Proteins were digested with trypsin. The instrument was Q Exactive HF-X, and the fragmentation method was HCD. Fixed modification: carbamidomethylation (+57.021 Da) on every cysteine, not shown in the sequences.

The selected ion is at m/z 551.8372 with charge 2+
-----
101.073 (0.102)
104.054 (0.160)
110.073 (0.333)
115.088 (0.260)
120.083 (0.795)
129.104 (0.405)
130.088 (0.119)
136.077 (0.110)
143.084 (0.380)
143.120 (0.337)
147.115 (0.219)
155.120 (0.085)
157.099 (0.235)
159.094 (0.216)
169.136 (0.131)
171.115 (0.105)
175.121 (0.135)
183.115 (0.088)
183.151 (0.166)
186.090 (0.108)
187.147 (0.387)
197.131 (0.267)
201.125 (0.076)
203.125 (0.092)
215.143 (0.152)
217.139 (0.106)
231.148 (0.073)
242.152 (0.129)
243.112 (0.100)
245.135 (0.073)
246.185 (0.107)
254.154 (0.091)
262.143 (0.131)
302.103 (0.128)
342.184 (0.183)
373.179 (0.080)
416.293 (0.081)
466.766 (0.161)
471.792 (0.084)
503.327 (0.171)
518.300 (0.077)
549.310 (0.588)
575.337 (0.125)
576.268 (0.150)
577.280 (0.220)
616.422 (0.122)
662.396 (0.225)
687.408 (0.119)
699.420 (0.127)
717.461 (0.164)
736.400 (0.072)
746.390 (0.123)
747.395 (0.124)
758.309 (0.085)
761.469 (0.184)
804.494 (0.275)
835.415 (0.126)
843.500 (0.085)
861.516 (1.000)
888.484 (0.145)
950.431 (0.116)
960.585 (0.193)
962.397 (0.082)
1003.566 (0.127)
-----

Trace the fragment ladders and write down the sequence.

A precursor at m/z 551.8372 with charge 2+ means a neutral mass of 1101.660 Da.

y-ion series, C-terminus onward, starting at 19.018 (water plus a proton):
y1 147.115: +128.097 = K
y2 246.185: +99.070 = V
y4 416.293: +170.108 = possibly A + V, or G + L/I (order not shown)
y5 503.327: +87.034 = S
y7 717.461: +214.134 = possibly L/I + T (order not shown)
y8 804.494: +87.033 = S
y9 861.516: +57.022 = G
y10 960.585: +99.069 = V
Taking the last y ion from MH+ leaves 142.08 = tentatively A + A

b series read N-terminus first; origin at a proton (1.007):
b2 143.084: +142.077 = tentatively A + A
b3 242.152: +99.068 = V

From these steps alone: [gap 142.077]VGS[gap 214.134]S[gap 170.108]VK.

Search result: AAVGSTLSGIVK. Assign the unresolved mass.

142.077 = AA (calculated 142.074)
214.134 = TL (calculated 214.132)
170.108 = GI (calculated 170.106)
Peptide mass: 1101.639 Da (calculated).

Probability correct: 99%
Marked peaks: a2 at 115.088, y1-H2O at 129.104, y1-NH3 at 130.088, b2 at 143.084, y1 at 147.115, b3 at 242.152, y2 at 246.185, y4 at 416.293, y10-H2O^2+ at 471.792, y5 at 503.327, y7 at 717.461, y8 at 804.494, y9-H2O at 843.500, y9 at 861.516, y10 at 960.585
Apparently also in the isolation window: VGGQVLPGFTK, 2+, precursor 551.83. Ions: b2 at 157.099, b4 at 342.184, y5 at 549.310, y6 at 662.396, y7 at 761.469, y10 at 1003.566